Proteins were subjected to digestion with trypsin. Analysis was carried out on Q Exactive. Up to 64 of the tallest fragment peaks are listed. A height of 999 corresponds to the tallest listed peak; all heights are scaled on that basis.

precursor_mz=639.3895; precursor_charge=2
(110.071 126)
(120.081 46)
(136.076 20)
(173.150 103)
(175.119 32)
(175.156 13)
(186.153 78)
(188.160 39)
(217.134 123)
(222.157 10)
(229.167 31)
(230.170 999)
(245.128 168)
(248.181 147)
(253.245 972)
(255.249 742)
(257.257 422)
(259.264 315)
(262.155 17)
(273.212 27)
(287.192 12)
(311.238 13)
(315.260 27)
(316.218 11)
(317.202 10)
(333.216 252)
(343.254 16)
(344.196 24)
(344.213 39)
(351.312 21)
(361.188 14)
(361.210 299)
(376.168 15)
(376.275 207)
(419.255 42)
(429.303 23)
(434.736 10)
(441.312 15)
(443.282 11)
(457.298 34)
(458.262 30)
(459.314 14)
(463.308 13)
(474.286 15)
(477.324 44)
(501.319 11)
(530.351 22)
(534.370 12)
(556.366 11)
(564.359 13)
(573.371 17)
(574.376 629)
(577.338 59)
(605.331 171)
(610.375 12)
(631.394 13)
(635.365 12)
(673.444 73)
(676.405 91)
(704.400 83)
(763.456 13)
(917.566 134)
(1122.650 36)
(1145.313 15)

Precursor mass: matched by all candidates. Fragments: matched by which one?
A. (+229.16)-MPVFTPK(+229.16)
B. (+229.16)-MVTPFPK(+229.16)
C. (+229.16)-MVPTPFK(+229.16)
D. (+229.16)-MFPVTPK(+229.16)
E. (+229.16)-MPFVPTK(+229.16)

(+229.16)-MPFVPTK(+229.16), option E.

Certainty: very strong, 99%
Peak identities: 120.081 = imm F | 230.170 = cleaved tag | 333.216 = a1 | 344.196 = PFV internal | 361.210 = b1 | 376.275 = y1 | 458.262 = b2 | 459.314 = y2-H2O | 477.324 = y2 | 556.366 = y3-H2O | 574.376 = y3 | 577.338 = a3 | 605.331 = b3 | 673.444 = y4 | 676.405 = a4 | 704.400 = b4 | 917.566 = y6